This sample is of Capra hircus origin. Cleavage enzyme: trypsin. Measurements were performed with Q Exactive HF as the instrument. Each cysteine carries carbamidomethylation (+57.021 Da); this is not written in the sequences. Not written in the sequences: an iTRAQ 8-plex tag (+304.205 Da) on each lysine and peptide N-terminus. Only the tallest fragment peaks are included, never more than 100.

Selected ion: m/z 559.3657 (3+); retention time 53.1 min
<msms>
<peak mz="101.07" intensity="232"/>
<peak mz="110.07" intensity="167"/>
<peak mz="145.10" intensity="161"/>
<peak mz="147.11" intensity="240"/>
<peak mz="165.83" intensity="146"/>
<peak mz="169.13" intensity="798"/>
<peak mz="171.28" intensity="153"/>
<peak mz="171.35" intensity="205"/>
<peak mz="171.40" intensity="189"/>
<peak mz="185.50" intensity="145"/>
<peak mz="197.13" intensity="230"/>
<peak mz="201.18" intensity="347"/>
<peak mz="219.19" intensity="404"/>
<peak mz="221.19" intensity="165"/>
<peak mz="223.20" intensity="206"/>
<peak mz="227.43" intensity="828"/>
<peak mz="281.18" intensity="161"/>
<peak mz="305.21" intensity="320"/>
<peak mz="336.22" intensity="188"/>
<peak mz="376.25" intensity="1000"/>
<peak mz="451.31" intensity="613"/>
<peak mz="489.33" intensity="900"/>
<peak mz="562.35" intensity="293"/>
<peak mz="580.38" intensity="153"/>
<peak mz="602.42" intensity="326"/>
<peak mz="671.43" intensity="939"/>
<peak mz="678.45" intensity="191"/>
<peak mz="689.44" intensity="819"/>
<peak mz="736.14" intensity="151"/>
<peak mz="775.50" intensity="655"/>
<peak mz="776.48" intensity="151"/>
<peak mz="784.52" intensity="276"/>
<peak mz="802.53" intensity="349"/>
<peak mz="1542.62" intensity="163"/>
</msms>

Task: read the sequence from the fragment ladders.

At charge 3+, a precursor m/z of 559.3657 gives a neutral mass of 1675.075 Da.

Reading from the C-terminal end, the y series starts at water plus a proton (19.018):
y1 451.31: +432.29 = K(+304.21)
y3 678.45: +227.14 = a gap consistent with A + R, or L/I + N, or Q + V
y4 775.50: +97.05 = P
MH+ exceeds the last y ion by 900.58, corresponding to an unresolved gap

The b series goes from the N-terminus, and its starting value is a proton (1.007):
b1 376.25: +375.24 = A with the terminal +304.21
b2 489.33: +113.08 = L/I
b3 602.42: +113.09 = L/I
b4 689.44: +87.02 = S
b5 802.53: +113.09 = L/I

Joining the ladders at b 802.53 and y 775.50: 99.06 = V

So far the sequence reads ALLSLVP<227.14>K, with masses in place of the unread parts. L = Leu or Ile.

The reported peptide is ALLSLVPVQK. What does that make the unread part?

The gap of 227.14 is VQ, calculated 227.127.
Peptide mass: 1675.086 Da (calculated).

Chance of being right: 99%
Fragment annotation: imm. Q 101.07, internal VP-CO 169.13, internal VP 197.13, b1+ 376.25, y1+ 451.31, b2+ 489.33, y2-NH3+ 562.35, b3+ 602.42, b4-H2O+ 671.43, y3+ 678.45, b4+ 689.44, y4+ 775.50, b5-H2O+ 784.52, b5+ 802.53